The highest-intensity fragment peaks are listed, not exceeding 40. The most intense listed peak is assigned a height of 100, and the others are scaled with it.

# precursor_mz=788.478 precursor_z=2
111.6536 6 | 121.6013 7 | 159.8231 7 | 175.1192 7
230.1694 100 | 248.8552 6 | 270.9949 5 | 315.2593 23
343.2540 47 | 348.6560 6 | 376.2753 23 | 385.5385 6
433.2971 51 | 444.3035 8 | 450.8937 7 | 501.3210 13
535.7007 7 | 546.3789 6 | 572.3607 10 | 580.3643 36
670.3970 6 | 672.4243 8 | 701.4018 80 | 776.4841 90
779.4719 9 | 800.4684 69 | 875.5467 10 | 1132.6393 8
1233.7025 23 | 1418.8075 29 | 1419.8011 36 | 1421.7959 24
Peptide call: (tmt)-LTGAEVPVFGK(tmt)
Confidence: confident
Also possible: nothing close
Molecular formula: C68[13C]8H124N14[15N]2O19 | Monoisotopic mass: 1574.9438 Da | Cleavages seen: 9 of 10 | Precursor neutral mass: 1574.941 Da | Residues the ladder does not order: P7-V8
Ions assigned: 376.2753 (y1), 433.2971 (y2), 580.3643 (y3), 776.4841 (y5), 875.5467 (y6), 1233.7025 (y10), 343.2540 (b1), 444.3035 (b2), 501.3210 (b3), 572.3607 (b4), 701.4018 (b5), 800.4684 (b6), 315.2593 (a1), 779.4719 (precursor-H2O^2), 230.1694 (cleaved tag)

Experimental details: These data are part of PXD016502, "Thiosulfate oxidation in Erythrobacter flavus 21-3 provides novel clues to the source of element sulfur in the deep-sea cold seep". organism=Qipengyuania flava. Cells lysed in 8 M urea with sonication, reduced, alkylated and digested with trypsin; TMT labelled; high-pH reversed-phase fractionation into 18 fractions; nanoLC-MS/MS on a Q Exactive Plus with an EASY-nLC 1000. Recorded for this sample: strain: 21-3; genome: CP032228; material: cells; genotype: wild type; medium: 2216E marine broth in artificial seawater. For digestion, trypsin was used. Fragmentation: HCD; instrument: Q Exactive Plus.